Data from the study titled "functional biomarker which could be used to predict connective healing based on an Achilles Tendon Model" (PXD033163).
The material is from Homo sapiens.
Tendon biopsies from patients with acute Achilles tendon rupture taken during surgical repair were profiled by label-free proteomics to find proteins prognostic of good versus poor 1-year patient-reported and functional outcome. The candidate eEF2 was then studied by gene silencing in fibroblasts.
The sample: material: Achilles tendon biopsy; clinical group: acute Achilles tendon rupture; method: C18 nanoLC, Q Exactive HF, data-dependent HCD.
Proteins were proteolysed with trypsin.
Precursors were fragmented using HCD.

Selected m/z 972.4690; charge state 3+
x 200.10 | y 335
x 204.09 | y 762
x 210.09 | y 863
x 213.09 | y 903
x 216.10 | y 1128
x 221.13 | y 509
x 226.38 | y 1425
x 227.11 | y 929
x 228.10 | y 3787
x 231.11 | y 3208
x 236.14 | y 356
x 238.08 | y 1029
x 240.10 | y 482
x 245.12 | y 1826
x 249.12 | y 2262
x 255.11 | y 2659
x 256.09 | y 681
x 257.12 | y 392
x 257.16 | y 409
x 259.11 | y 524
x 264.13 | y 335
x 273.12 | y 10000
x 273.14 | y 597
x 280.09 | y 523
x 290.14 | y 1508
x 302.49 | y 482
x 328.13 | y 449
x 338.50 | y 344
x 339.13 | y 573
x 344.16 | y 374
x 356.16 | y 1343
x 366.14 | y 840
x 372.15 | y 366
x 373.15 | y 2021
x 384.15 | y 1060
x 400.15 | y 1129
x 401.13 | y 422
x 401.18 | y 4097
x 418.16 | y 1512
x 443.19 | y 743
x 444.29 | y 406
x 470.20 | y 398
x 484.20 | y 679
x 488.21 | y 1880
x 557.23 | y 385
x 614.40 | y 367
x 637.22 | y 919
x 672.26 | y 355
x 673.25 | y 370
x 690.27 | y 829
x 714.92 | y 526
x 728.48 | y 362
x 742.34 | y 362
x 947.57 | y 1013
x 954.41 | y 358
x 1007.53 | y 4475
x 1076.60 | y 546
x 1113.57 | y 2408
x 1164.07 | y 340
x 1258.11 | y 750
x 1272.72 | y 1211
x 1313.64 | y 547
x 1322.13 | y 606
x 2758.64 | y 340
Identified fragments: internal DP at 213.09, internal QS at 216.10, a2 at 245.12, b2-H2O at 255.11, b2-NH3 at 256.09, internal QQ at 257.12, y2-NH3 at 257.16, b2 at 273.12, internal QQS at 344.16, b3-NH3 at 384.15, b3 at 401.18, internal QSSD at 418.16, y4 at 444.29, b4-H2O at 470.20, b4 at 488.21, b5-H2O at 557.23, y6 at 614.40, b6-H2O at 672.26, b6-NH3 at 673.25, b6 at 690.27, y13++ at 714.92, y9 at 947.57, y18++ at 1007.53, y10 at 1076.60, y20++ at 1113.57, y23++ at 1258.11, y12 at 1272.72, y24-NH3++ at 1313.64, y24++ at 1322.13
Sequence: (cam)-SQQSSDPDPNC(cam)VDRPVEGYLAVAVVR (possible, 40%); alternatively another sequence or form (possible, 60%)
Neutral mass: 2914.385 Da